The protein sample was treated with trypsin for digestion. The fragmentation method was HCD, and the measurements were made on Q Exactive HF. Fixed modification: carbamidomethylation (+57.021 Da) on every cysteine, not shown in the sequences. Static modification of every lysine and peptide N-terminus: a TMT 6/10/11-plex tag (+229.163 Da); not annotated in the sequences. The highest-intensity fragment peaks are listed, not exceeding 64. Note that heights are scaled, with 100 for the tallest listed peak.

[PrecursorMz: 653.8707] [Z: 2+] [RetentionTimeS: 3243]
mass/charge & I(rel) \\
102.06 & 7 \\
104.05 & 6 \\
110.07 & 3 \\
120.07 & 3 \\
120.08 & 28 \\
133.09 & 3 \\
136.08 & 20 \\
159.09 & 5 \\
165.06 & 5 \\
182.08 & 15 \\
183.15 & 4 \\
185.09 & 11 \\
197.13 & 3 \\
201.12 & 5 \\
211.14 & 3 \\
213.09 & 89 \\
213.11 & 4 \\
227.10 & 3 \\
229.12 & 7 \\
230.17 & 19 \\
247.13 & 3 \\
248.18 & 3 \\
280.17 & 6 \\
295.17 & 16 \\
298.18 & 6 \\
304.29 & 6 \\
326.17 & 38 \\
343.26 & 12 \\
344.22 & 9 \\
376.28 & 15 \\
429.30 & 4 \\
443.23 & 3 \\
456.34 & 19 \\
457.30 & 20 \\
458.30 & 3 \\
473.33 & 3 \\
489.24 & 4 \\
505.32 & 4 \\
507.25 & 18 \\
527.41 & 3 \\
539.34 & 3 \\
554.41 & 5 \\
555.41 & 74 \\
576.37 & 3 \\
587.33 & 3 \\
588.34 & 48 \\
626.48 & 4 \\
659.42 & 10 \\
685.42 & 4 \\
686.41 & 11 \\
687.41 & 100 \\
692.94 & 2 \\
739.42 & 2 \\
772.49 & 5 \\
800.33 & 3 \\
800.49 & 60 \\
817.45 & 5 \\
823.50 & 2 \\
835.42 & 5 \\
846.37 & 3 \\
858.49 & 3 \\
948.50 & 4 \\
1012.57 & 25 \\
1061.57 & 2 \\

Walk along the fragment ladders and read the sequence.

The precursor is at m/z 653.8707, its charge is 2+, and its neutral mass is 1305.727 Da.

y series (read from the C-terminus; start 19.018, water plus a proton):
y1 182.08: +163.06 = Y
y2 295.17: +113.09 = L/I
y4 507.25: +212.08 = perhaps D + P (order unknown)
From the last y ion to the intact peptide (MH+): 799.48 = a gap, left open

b ions in order from the N-terminus, measured from a proton (1.007):
b1 344.22: +343.21 = N with the terminal +229.16
b2 457.30: +113.08 = L/I
b3 588.34: +131.04 = M
b4 687.41: +99.07 = V
b5 800.49: +113.08 = L/I
b7 1012.57: +212.08 = perhaps D + P (order unknown)
Gap between the last b ion and the whole peptide (MH+, less water): 276.15 = perhaps L/I + Y (order unknown)

What the steps support is NLMVL(212.08 Da)LY; they leave the rest open. L stands for leucine or isoleucine, which have the same mass.

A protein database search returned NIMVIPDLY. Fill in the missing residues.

Gap 212.08 -> PD (212.080)
Peptide mass: 1305.721 Da (calculated).

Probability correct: 0.99
Peak identities:
687.41,b4
213.09,internal-PD
800.49,b5
588.34,b3
326.17,internal-IPD
1012.57,b7
136.08,Imm-Y
457.30,b2
230.17,whole tag
507.25,y4
295.17,y2
182.08,y1
185.09,internal-PD-CO
659.42,a4
344.22,b1
229.12,internal-DL
104.05,Imm-M
201.12,internal-DL-CO
772.49,a5
429.30,a2
183.15,internal-IP-CO
489.24,y4-H2O
211.14,internal-IP